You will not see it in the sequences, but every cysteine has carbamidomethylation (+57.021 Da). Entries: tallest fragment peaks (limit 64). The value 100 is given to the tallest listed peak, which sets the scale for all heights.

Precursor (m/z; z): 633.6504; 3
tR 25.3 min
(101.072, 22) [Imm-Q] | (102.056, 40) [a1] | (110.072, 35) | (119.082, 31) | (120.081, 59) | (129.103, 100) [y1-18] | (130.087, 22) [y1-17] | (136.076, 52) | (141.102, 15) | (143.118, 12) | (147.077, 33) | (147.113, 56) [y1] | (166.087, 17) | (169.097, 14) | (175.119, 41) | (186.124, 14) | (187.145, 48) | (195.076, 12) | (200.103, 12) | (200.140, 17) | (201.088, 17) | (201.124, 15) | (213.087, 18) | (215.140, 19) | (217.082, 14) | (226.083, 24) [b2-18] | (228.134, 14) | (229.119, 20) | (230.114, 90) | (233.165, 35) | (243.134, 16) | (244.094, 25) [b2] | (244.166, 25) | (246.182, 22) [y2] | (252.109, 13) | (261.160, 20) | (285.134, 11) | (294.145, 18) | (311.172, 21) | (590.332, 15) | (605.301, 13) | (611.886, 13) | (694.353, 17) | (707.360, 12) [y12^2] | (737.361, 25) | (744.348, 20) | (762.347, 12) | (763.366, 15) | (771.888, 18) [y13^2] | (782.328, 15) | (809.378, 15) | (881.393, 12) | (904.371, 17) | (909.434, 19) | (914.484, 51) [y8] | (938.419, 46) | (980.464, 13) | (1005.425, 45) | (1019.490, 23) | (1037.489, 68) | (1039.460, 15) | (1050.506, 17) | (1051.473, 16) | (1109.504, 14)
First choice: ENIENEQKPDEEVVVK (fairly high, 90%)
Chemical formula: C80H131N21O32; Share of listed intensity explained: 24%; Bond coverage: 6 of 15; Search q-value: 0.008; From protein: La-related protein 1B-like (LOC116291868, A0A6P8HJB4); Protein positions: 137-152; Order taken from the database: E1-N2, N5-K8, P9-V14
Looks chimeric with: TQVEDENLYR, charge 2, m/z 633.80; its peaks: 175.119 -> y1, 230.114 -> b2, 694.353 -> y5, 809.378 -> y6, 938.419 -> y7, 1037.489 -> y8

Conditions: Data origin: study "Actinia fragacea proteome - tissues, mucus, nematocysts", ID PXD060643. This sample is of Actinia fragacea origin. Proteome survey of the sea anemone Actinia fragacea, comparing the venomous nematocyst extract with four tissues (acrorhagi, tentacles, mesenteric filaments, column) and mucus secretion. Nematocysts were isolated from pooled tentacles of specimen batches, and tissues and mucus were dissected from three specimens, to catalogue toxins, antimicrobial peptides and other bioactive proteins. Recorded for this sample: extract: SDT buffer protein extract, trypsin digest. Enzymatic digestion was performed using trypsin. Tandem mass spectra were obtained on Q Exactive HF by means of HCD fragmentation.